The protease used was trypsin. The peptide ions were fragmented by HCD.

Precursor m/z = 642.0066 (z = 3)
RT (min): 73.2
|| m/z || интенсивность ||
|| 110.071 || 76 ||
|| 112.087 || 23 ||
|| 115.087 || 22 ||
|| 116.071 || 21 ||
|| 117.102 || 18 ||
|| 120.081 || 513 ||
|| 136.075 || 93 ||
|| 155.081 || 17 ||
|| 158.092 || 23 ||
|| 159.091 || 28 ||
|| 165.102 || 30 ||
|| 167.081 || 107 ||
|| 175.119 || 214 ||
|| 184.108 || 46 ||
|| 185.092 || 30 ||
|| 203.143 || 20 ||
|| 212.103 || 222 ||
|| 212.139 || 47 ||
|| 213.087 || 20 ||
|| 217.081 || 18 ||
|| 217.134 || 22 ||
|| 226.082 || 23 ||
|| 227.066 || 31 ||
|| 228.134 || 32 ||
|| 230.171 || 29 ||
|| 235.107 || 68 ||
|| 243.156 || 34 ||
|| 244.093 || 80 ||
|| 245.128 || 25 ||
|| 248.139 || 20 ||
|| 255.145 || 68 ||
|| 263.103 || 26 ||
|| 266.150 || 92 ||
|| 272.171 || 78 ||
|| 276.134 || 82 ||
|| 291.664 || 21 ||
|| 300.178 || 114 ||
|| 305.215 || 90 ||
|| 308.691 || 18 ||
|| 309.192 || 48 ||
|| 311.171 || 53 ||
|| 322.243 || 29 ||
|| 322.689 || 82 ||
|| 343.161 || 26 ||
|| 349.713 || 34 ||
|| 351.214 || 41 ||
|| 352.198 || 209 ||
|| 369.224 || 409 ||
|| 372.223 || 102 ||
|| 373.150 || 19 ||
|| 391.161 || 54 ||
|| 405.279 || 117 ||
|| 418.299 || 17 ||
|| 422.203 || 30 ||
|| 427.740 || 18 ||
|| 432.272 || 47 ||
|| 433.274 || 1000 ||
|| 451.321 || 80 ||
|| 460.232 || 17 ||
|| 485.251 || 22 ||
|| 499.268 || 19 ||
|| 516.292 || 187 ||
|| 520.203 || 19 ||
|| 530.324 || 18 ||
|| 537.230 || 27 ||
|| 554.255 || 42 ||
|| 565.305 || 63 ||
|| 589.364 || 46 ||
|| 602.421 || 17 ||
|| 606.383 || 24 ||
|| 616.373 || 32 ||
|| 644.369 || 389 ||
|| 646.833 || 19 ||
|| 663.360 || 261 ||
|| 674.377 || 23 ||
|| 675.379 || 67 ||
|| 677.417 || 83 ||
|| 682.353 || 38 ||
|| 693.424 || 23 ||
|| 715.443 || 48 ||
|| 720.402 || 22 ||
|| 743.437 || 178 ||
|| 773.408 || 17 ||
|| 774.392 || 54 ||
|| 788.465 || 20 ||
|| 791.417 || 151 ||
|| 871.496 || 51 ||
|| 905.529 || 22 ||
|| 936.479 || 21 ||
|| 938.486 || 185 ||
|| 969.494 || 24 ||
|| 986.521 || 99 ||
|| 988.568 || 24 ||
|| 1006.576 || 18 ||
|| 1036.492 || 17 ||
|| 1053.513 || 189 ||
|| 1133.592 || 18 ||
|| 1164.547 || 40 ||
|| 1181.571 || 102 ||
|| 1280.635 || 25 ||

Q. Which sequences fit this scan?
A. [TMTpro]-QPNVQDFQFFPPR
Match confidence: secure, 99%
Other contenders: n/a

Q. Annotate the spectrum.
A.
112.087  imm R-NH3
120.081  imm F
158.092  y1-NH3
175.119  y1
184.108  PN-CO internal
212.103  PN internal
217.134  FP-CO internal
228.134  VQ internal
235.107  DF-CO internal
244.093  QD internal
245.128  FP internal
248.139  FQ-CO internal
255.145  y2-NH3
263.103  DF internal
272.171  y2
276.134  FQ internal
305.215  whole tag
311.171  PNV internal
343.161  VQD internal
351.214  y3-H2O
352.198  y3-NH3
369.224  y3
391.161  QDF internal
405.279  a1
433.274  b1
499.268  y4-NH3
516.292  y4
530.324  b2
554.255  PNVQD internal
616.373  a3
644.369  b3
663.360  y5
715.443  a4
743.437  b4
774.392  y6-NH3
791.417  y6
871.496  b5
938.486  y7
969.494  b6-NH3
986.521  b6
1036.492  y8-NH3
1053.513  y8
1133.592  b7
1164.547  y9-NH3
1181.571  y9
1280.635  y10

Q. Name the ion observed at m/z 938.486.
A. Ion y7 is the peak at m/z 938.486: the last 7 residues (FQFFPPR), charge 1+.

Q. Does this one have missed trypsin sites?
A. There are none.